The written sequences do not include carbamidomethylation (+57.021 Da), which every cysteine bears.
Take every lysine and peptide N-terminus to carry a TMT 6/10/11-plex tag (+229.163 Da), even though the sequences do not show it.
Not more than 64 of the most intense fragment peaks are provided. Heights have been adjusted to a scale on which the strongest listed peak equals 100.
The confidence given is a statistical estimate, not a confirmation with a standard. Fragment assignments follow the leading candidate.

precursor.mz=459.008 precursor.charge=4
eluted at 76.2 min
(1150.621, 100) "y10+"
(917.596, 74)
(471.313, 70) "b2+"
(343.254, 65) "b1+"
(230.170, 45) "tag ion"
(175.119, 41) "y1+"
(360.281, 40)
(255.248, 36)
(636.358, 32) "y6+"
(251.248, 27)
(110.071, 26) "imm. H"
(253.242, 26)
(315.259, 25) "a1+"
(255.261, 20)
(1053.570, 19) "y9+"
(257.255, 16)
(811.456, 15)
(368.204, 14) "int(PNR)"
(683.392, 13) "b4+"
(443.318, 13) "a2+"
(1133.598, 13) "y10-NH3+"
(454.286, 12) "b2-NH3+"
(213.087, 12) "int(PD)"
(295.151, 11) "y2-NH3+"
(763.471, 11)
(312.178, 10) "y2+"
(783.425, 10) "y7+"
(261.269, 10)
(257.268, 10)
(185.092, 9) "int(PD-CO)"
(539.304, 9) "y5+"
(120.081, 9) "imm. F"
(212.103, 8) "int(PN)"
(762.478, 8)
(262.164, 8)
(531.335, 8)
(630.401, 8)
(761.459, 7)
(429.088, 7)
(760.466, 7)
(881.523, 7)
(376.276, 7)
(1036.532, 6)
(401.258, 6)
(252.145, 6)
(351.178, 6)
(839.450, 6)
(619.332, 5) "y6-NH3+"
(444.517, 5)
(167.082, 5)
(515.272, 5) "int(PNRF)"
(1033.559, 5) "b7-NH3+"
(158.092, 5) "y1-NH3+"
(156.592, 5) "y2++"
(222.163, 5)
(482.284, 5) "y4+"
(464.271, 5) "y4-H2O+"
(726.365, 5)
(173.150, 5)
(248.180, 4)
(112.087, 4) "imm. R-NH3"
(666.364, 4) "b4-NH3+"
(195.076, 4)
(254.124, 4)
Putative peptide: LQPDPNRFPGGIHR
ID confidence: 0.99
Mods: only the fixed ones | Monoisotopic mass: 1832.0008 Da | Matched intensity: 59% | Backbone bonds with an ion: 10 of 13 | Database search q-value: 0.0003 | Organism: Cyprinodon variegatus | Order not shown by the fragments: P3-D4, N6-R7, G11-I12

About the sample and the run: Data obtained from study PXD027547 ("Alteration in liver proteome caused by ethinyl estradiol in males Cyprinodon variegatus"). Organism of origin: Cyprinodon variegatus. The sample: run type: fraction series; material: liver; sex: male; TMT mix: 5 ethinyl estradiol 100 ng/L pools and 5 solvent control (DMSO) pools; time: 7 days exposure. The protease used was trypsin. The instrument in this experiment was LTQ Orbitrap Elite.